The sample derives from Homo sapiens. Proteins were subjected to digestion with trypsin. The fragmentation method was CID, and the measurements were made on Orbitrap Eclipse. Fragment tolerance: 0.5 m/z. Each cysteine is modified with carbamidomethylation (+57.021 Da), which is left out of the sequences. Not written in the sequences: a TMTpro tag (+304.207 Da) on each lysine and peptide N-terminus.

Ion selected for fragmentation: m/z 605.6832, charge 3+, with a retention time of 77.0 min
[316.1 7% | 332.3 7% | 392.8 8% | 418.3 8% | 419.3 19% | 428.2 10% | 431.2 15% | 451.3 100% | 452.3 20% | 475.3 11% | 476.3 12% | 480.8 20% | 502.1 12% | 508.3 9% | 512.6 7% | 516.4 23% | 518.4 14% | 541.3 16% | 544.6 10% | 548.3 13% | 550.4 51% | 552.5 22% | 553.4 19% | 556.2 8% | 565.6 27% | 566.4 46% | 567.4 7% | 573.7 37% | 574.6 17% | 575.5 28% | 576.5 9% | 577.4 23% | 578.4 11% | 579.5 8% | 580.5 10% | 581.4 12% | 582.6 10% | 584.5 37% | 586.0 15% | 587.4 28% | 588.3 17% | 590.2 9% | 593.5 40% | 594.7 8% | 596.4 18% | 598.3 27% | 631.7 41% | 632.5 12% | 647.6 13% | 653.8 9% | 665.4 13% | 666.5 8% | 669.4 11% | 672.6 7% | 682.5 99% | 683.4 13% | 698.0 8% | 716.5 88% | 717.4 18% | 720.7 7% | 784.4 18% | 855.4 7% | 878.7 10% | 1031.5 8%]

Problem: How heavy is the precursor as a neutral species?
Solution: 1814.028 Da, i.e. (m/z − 1.00728) × 3.

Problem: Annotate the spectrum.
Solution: 392.8 = y_4 2+, 428.2 = y_5 2+, 451.3 = y_1, 452.3 = y_1 M+1, 475.3 = b_2, 480.8 = b_6 2+, 516.4 = b_7 2+, 550.4 = y_7 2+, 573.7 = b_8 2+, 598.3 = y_2, 669.4 = y_3, 716.5 = b_4, 717.4 = b_4 M+1, 784.4 = y_4, 855.4 = y_5, 1031.5 = b_7

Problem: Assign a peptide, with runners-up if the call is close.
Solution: GLLQPFADAM(ox)K, probability 99%

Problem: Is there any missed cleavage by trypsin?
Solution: There are none.